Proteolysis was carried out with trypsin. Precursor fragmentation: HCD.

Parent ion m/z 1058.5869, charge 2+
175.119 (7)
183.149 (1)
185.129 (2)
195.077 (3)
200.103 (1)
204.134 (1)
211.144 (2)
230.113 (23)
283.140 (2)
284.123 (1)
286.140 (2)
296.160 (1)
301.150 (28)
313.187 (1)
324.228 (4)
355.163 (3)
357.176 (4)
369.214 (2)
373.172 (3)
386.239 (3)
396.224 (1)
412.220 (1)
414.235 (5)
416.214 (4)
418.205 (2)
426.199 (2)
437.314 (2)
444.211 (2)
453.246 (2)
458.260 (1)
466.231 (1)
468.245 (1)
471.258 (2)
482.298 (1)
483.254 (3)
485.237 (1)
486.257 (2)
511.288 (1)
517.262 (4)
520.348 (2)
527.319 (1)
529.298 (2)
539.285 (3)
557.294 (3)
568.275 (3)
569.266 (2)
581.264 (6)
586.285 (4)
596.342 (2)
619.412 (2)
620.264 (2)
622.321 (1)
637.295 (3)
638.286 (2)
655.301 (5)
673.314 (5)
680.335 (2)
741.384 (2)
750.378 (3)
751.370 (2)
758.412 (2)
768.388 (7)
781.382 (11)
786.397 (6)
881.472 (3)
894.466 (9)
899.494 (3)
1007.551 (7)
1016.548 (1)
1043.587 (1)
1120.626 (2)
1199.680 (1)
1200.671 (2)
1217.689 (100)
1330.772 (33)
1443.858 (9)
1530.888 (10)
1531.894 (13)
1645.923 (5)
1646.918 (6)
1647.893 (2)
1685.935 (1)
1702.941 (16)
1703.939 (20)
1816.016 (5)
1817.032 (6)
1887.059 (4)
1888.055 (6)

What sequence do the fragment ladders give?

Given a precursor m/z of 1058.5869 and a charge of 2+, the neutral mass equals 2115.159 Da.

y ladder as read from the C-terminus, with water plus a proton (19.018) as the base:
y1 175.119: +156.101 = R
y3 418.205: +243.086 = tentatively D + Q, or E + N, or G + W, order unknown
y4 581.264: +163.059 = Y
y5 680.335: +99.071 = V
y6 781.382: +101.047 = T
y7 894.466: +113.084 = L/I
y8 1007.551: +113.085 = L/I
y9 1120.626: +113.075 = L/I
y10 1217.689: +97.063 = P
y11 1330.772: +113.083 = L/I
y12 1443.858: +113.086 = L/I
y13 1530.888: +87.030 = S
y14 1645.923: +115.035 = D
y15 1702.941: +57.018 = G
y16 1816.016: +113.075 = L/I
y17 1887.059: +71.043 = A
Taking the last y ion from MH+ leaves 229.11 = tentatively Q + T, order unknown

b series, N-terminal end first, starting from the mass of a proton (1.007):
b2 230.113: +229.106 = tentatively Q + T, order unknown
b3 301.150: +71.037 = A
b4 414.235: +113.085 = L/I
b5 471.258: +57.023 = G
b6 586.285: +115.027 = D
b7 673.314: +87.029 = S
b8 786.397: +113.083 = L/I
b9 899.494: +113.097 = L/I

These steps get as far as <229.106>ALGDSLLPLLLTVY<243.086>R, leaving the gaps open. Leu and Ile weigh the same, so both are written L.

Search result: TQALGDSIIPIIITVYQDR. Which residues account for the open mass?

TQ accounts for the 229.106 gap (calc. 229.106).
QD accounts for the 243.086 gap (calc. 243.086).
Peptide mass: 2115.158 Da (calculated).

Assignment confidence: high
Fragment annotation:
175.119 → y_1
183.149 → IP-28 internal
185.129 → AL internal
200.103 → QA internal
211.144 → IP internal
230.113 → b_2
283.140 → b_3-18
284.123 → b_3-17
286.140 → LGD internal
301.150 → b_3
313.187 → QAL internal
324.228 → IIP internal
357.176 → ALGD internal
373.172 → LGDS internal
386.239 → a_4
396.224 → b_4-18
414.235 → b_4
418.205 → y_3
437.314 → IIPI internal
453.246 → b_5-18
471.258 → b_5
568.275 → b_6-18
581.264 → y_4
586.285 → b_6
655.301 → b_7-18
673.314 → b_7
680.335 → y_5
768.388 → b_8-18
781.382 → y_6
786.397 → b_8
881.472 → b_9-18
894.466 → y_7
899.494 → b_9
1007.551 → y_8
1120.626 → y_9
1199.680 → y_10-18
1200.671 → y_10-17
1217.689 → y_10
1330.772 → y_11
1443.858 → y_12
1530.888 → y_13
1531.894 → y_13 iso1
1645.923 → y_14
1646.918 → y_14 iso1
1702.941 → y_15
1703.939 → y_15 iso1
1816.016 → y_16
1817.032 → y_16 iso1
1887.059 → y_17
1888.055 → y_17 iso1